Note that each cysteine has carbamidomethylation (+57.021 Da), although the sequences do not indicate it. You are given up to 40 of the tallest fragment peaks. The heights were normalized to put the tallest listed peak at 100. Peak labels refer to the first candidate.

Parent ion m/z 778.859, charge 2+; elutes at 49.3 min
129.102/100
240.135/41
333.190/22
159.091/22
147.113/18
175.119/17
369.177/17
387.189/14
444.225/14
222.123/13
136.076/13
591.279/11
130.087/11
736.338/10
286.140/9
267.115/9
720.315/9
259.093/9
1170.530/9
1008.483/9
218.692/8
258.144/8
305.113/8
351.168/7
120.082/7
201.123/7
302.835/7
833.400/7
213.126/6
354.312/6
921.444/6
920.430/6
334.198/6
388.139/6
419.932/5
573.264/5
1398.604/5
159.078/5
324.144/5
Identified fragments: 147.11 = y1+, 333.19 = y2+, 591.28 = y4+, 720.32 = y5+, 833.40 = y6+, 920.43 = y7+, 1170.53 = y9+, 258.14 = b2+, 387.19 = b3+, 129.10 = y1-H2O+, 130.09 = y1-NH3+, 444.23 = y3-H2O+, 573.26 = y4-H2O+, 240.14 = b2-H2O+, 369.18 = b3-H2O+, 201.12 = int SL, 259.09 = int EE, 136.08 = immonium Y, 159.09 = immonium W
Suggested sequence: EKEYSSLEEEWK
Estimated confidence: 99%
Bond coverage: 8 of 11 | Protein's organism: Proteus mirabilis | Measured neutral mass: 1555.703 Da | Residues whose order the peaks leave open: E1-K2, Y4-S5

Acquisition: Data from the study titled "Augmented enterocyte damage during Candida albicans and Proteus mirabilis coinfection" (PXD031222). The study's record names Candida albicans and Proteus mirabilis HI4320. Experimental condition: strain: HI4320; medium: KBM cell culture medium; treatment: none (unconditioned medium); time: 5 h. Proteolytic enzyme: trypsin. What were the spectra measured on? Q Exactive HF.